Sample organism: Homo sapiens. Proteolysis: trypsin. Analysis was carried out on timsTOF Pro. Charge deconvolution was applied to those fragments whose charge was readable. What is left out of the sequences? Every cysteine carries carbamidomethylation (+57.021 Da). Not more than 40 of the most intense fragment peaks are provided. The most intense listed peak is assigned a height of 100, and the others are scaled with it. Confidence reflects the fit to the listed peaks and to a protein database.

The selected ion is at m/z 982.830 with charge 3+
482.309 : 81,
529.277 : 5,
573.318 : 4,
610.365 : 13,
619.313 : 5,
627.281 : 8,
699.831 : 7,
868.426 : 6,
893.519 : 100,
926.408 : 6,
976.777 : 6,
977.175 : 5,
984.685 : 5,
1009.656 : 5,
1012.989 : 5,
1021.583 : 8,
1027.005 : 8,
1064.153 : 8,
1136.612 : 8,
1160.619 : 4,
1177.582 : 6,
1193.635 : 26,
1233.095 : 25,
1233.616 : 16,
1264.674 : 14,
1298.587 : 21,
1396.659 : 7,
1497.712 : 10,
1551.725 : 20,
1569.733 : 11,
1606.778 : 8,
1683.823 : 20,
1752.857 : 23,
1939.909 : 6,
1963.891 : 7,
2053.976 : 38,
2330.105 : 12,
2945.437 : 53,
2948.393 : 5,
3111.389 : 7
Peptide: FGGEHVPN[Deamidated]SPFQVTALAGDQPSVQPPLR 0.85
Elemental formula: C132H200N36O41
Monoisotopic mass: 2945.4672 Da
Backbone bonds with an ion: 11 of 27
Source protein: Filamin-A (FLNA, P21333)
Protein positions: 1726-1753
Species: Homo sapiens
Residues whose order the peaks leave open: F1-V6, P7-S9, P10-Q12, V13-A15, P21-V23, P25-R28
Peaks accounted for:
| m/z | ion |
|---|---|
| 893.519 | y8 |
| 482.309 | y4 |
| 2053.976 | b20 |
| 1193.635 | y11 |
| 1233.095 | b24²⁺ |
| 1298.587 | b12 |
| 1551.725 | b15-H2O |
| 1264.674 | y12 |
| 610.365 | y5 |
| 1569.733 | b15 |
| 1021.583 | y9 |
| 627.281 | b6 |
| 1136.612 | y10 |
| 926.408 | b9 |
| 868.426 | b17-H2O²⁺ |
| 1160.619 | y22²⁺ |